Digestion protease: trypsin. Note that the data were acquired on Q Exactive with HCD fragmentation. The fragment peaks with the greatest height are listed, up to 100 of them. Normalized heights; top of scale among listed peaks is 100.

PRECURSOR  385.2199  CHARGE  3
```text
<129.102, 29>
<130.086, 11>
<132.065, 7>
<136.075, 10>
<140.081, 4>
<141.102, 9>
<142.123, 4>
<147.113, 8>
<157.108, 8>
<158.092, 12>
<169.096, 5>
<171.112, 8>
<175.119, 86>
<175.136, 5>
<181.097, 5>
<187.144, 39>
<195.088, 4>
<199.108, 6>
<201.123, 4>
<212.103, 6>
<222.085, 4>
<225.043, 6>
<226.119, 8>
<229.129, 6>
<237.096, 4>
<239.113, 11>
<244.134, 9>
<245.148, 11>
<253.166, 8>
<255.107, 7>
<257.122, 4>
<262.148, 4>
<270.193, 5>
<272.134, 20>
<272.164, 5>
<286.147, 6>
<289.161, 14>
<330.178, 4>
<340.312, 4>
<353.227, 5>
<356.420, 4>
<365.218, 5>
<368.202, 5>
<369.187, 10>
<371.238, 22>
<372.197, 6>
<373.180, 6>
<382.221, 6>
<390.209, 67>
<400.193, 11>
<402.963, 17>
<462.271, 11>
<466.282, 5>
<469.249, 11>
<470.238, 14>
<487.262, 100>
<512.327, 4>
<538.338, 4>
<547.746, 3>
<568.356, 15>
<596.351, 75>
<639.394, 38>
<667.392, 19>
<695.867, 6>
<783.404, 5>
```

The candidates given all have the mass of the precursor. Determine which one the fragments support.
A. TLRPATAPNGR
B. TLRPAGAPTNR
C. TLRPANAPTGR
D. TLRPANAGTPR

Selected: B, TLRPAGAPTNR. Count of matched b and y ions: 3 for A, 9 for B, 3 for C and 3 for D.

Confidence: 0.99
Matched peaks:
* 175.119 = y1
* 289.161 = y2
* 390.209 = y3
* 487.262 = y4
* 244.134 = y4^2
* 783.404 = y8
* 371.238 = b3
* 596.351 = b6
* 667.392 = b7
* 157.108 = y1-18
* 158.092 = y1-17
* 272.134 = y2-17
* 372.197 = y3-18
* 373.180 = y3-17
* 469.249 = y4-18
* 470.238 = y4-17
* 353.227 = b3-18
* 187.144 = a2
* 568.356 = a6
* 639.394 = a7
* 141.102 = internal-PA-28
* 169.096 = internal-PA
* 171.112 = internal-PT-28
* 181.097 = internal-PT-18
* 199.108 = internal-PT
* 226.119 = internal-PAG
* 270.193 = internal-LR
* 382.221 = internal-RPAG